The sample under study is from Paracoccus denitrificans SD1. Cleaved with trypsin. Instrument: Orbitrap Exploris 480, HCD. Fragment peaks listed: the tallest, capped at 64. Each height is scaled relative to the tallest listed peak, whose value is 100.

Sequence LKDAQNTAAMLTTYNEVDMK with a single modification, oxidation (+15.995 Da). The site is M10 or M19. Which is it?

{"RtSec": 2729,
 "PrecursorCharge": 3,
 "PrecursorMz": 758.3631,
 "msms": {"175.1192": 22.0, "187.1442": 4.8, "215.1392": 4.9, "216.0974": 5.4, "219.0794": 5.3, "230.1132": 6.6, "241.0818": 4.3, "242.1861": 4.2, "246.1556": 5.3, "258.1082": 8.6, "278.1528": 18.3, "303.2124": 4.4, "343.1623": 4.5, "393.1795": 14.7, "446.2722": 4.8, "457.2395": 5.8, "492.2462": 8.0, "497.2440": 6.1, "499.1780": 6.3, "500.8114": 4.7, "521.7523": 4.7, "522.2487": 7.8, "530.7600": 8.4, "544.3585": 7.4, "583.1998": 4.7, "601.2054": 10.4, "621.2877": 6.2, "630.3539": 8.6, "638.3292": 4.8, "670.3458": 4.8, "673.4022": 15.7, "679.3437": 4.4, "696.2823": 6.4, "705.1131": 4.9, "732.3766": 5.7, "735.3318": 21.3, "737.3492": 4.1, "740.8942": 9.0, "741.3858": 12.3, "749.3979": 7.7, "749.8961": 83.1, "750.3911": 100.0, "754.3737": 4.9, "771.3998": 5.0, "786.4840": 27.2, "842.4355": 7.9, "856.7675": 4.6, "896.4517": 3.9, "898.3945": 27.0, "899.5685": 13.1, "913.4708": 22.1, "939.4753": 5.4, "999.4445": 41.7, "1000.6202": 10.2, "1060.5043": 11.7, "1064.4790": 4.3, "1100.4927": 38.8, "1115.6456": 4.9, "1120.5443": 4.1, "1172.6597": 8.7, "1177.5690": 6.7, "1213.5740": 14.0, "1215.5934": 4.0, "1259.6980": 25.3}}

Take y7 at 898.3945, y8 at 999.4445 and y9 at 1100.4927: this evidence fits M10 and not M19. M10 is the site: LKDAQNTAAM(ox)LTTYNEVDMK.

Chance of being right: 99%
Fragment ions:
278.1528 → y2 +MK
393.1795 → y3 +D
492.2462 → y4 +V
621.2877 → y5 +E
735.3318 → y6 +N
898.3945 → y7 +Y
999.4445 → y8 +T
1100.4927 → y9 +T
1213.5740 → y10 +L
242.1861 → b2 +LK
670.3458 → b6
771.3998 → b7 +T
842.4355 → b8 +A
913.4708 → b9 +A
457.2395 → b9^2+
1060.5043 → b10 +M(ox)
530.7600 → b10^2+
754.3737 → b7-NH3
896.4517 → b9-NH3
521.7523 → b10-H2O^2+
522.2487 → b10-NH3^2+
679.3437 → b13-H2O^2+
343.1623 → int. NEV